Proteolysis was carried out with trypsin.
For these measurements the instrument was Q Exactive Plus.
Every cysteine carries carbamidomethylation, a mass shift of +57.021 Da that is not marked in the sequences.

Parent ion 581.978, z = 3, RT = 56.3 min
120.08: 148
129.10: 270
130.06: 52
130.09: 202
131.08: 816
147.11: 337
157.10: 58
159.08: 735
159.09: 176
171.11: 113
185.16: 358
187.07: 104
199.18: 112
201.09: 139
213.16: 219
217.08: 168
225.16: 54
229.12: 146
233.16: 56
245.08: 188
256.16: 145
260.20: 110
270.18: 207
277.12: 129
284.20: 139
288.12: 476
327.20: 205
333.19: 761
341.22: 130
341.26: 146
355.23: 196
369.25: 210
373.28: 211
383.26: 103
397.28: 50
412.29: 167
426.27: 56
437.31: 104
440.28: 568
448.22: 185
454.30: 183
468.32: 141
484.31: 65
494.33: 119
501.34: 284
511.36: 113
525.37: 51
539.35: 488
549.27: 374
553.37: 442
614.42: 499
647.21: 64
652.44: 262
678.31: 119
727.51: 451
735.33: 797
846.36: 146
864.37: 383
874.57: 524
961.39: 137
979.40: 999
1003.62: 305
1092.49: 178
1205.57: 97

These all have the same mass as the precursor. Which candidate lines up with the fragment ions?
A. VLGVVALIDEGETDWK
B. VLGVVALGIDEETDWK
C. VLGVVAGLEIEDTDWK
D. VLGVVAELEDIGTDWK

The answer is A, VLGVVALIDEGETDWK.

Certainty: high, 99%
Ion assignments:
m/z 979.40: y8+
m/z 735.33: y6+
m/z 333.19: y2+
m/z 539.35: b6+
m/z 864.37: y7+
m/z 549.27: y4+
m/z 185.16: a2+
m/z 147.11: y1+
m/z 129.10: y1-H2O+
m/z 652.44: b7+
m/z 213.16: b2+
m/z 369.25: b4+
m/z 270.18: b3+
m/z 327.20: internal GVVA
m/z 130.09: y1-NH3+
m/z 245.08: internal DE
m/z 448.22: y3+
m/z 1092.49: y9+
m/z 159.09: Imm-W
m/z 217.08: internal TD
m/z 229.12: internal ID
m/z 341.26: a4+
m/z 846.36: y7-H2O+
m/z 256.16: internal GVV
m/z 468.32: b5+
m/z 284.20: internal VAL
m/z 961.39: y8-H2O+
m/z 678.31: y5+
m/z 171.11: internal LG
m/z 511.36: a6+
m/z 187.07: internal EG
m/z 383.26: internal VVAL
m/z 1205.57: y10+
m/z 157.10: internal GV
m/z 397.28: internal VALI
Probably mixed in: SAEFLLQLLK/2 at m/z 581.35, with b2+ 159.08, y2+ 260.20, b3+ 288.12, y3+ 373.28, y4+ 501.34, y5+ 614.42, y6+ 727.51, y7+ 874.57, y8+ 1003.62